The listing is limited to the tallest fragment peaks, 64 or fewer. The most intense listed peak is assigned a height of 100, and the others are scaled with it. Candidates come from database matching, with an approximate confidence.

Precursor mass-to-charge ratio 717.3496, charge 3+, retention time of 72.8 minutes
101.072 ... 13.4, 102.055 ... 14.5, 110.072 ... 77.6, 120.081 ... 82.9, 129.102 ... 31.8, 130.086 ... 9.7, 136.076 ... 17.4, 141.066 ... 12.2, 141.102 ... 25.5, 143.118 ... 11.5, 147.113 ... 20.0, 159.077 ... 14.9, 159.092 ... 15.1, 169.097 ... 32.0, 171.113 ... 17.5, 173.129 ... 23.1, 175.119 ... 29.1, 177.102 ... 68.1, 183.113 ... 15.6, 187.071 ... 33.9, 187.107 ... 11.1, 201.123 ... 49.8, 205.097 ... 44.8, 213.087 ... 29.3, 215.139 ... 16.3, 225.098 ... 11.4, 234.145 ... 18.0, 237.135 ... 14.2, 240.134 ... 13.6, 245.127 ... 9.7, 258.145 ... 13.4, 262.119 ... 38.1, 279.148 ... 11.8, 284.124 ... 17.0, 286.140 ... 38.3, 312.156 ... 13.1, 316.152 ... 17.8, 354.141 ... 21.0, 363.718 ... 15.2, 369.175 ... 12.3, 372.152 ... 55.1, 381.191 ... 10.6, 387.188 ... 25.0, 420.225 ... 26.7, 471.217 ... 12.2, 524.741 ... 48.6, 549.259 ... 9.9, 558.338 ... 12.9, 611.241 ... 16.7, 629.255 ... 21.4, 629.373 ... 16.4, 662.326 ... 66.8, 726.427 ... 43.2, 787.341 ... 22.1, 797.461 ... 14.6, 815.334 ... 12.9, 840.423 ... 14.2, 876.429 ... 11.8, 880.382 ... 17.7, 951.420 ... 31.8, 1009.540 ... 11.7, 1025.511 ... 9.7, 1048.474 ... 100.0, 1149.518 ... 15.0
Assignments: [(101.07, "imm Q"), (102.06, "imm E"), (175.12, "y(1)"), (363.72, "y(7) 2+"), (558.34, "y(5)"), (629.37, "y(6)"), (726.43, "y(7)"), (797.46, "y(8)"), (1009.54, "y(10)")]
Hits: {"TNDPALGLEDDPDAPAAQLAR": "fairly confident, 90%"}
Modifications: none
Formula: C90H144N26O35
Precursor mass error: -0.8 ppm
Share of listed intensity explained: 11%
Bonds covered: 6 of 20
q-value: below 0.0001

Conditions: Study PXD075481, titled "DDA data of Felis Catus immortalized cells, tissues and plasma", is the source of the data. organism=Felis catus. Sample details: material: brain tissue; health: healthy. The enzyme used for digestion was trypsin. Fragmentation by HCD; spectra measured on Q Exactive HF.